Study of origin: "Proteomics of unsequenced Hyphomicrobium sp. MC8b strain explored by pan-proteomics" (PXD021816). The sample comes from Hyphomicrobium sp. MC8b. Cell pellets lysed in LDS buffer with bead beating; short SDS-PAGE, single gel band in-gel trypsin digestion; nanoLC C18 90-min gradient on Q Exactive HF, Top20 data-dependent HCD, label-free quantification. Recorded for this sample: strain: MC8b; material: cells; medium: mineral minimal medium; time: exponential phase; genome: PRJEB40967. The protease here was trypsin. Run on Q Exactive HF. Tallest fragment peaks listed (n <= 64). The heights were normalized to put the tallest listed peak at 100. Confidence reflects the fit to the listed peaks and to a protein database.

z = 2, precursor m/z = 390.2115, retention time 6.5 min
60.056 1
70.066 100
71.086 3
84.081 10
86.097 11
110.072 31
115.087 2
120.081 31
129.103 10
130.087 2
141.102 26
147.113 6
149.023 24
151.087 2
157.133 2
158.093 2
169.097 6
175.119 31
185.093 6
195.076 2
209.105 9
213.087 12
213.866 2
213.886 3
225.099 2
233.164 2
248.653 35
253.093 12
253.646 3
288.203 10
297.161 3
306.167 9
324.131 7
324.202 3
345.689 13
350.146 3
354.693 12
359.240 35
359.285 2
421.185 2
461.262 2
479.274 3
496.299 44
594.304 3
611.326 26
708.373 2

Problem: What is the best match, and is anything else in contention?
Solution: AHDPLAR
Assignment confidence: 85%

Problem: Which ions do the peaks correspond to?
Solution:
m/z 70.07: imm P
m/z 86.10: imm L/I
m/z 110.07: imm H
m/z 158.09: y1-NH3
m/z 175.12: y1
m/z 185.09: int DP-CO
m/z 209.11: b2
m/z 213.09: int DP
m/z 225.10: int HD-CO
m/z 253.09: int HD
m/z 324.13: b3
m/z 345.69: y6-H2O^2
m/z 350.15: int HDP
m/z 354.69: y6^2
m/z 359.24: y3
m/z 421.19: b4
m/z 708.37: y6